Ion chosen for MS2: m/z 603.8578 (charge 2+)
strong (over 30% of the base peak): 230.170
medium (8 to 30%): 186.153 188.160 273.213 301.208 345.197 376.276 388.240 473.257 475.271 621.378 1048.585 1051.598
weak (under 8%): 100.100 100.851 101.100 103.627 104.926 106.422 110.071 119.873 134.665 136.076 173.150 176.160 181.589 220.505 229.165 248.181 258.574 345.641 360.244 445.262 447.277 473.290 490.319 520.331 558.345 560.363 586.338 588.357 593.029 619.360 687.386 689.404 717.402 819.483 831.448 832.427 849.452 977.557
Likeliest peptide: (tmt)-ASSIENK(tmt)
Estimated confidence: secure
Also possible: none close
Chemical formula: C46[13C]8H93N11[15N]2O17
Theoretical neutral mass: 1205.7021 Da
Error: -0.9 ppm
Intensity explained: 54%
Cleavages seen: 6 of 6
Protein's organism: Homo sapiens
Observed mass: 1205.701 Da
Explained peaks: intact tag 230.17 | a1 273.21 | b1 301.21 | a2 360.24 | y1 376.28 | b2 388.24 | a3 447.28 | y2-NH3 473.29 | b3 475.27 | y2 490.32 | a4 560.36 | b4 588.36 | y3 619.36 | a5 689.40 | b5 717.40 | y5 819.48 | b6 831.45

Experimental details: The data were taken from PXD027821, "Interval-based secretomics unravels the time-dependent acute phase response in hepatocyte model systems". Source organism: Homo sapiens. Experimental condition: material: secretome (cell culture supernatant). Digestion: trypsin. The mass spectrometer was Q Exactive.